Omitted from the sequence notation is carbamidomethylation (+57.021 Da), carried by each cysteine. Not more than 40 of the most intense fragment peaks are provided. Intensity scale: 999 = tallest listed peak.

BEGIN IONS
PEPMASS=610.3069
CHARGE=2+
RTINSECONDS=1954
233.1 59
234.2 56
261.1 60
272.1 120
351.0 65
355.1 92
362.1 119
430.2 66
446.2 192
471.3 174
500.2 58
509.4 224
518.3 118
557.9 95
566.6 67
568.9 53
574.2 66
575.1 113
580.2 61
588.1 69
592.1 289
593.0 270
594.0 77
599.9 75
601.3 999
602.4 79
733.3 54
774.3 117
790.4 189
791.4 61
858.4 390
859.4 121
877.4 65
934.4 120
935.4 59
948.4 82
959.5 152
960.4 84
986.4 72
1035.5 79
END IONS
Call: SPTGSGGYQIPR
Conf.: very high
Alternatives: -
Calculated mass: 1218.5993 Da; Cleavages seen: 6 of 11; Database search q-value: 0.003; Precursor neutral mass: 1218.599 Da; Order taken from the database: S1-P2, G7-I10, P11-R12
Peaks accounted for: 272.1 y2, 430.2 b5, 509.4 y10-H2O^2, 518.3 y10^2, 557.9 y11-H2O^2, 601.3 prec-H2O^2, 733.3 y6, 790.4 y7, 791.4 y7 isotope, 877.4 y8, 934.4 y9, 935.4 y9 isotope, 948.4 b10, 1035.5 y10

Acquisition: Protein digestion was performed with trypsin. The fragmentation method was CID. Fragment m/z values are accurate only to about 0.5.